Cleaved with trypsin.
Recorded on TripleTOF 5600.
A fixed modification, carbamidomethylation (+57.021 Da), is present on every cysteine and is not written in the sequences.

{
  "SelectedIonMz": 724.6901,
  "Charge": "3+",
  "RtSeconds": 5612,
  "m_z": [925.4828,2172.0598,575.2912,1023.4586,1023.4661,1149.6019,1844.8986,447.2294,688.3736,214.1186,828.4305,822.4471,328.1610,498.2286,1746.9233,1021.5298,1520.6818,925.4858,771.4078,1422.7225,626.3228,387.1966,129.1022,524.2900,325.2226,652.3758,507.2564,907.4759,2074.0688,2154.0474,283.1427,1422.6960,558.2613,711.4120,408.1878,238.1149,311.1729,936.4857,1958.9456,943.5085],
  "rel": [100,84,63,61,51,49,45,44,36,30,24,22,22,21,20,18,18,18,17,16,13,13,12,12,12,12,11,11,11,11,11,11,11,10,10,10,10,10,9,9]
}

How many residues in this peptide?
The peptide has 22 residues.

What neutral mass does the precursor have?
With 1.00728 as the proton mass, (m/z − 1.00728) × 3 = 2171.048 Da.

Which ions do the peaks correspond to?
2172.0598 (precursor), 575.2912 (y6), 1023.4586 (y10), 1149.6019 (b12), 1844.8986 (y18), 447.2294 (y5), 688.3736 (y7), 214.1186 (b3), 828.4305 (y9-98), 328.1610 (b4), 498.2286 (int(PGTNQ)), 1746.9233 (y18-98), 1021.5298 (b11), 1520.6818 (y15), 925.4858 (y10-98), 771.4078 (y8-98), 325.2226 (int(PVK)), 652.3758 (b7), 507.2564 (b6-17), 1422.6960 (y15-98), 558.2613 (y6-17), 408.1878 (b5-17), 311.1729 (int(VNP)), 1958.9456 (y19)

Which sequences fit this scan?
1) GGVNPVKPGTNQPGT[Phospho]LQGGGTR | 99%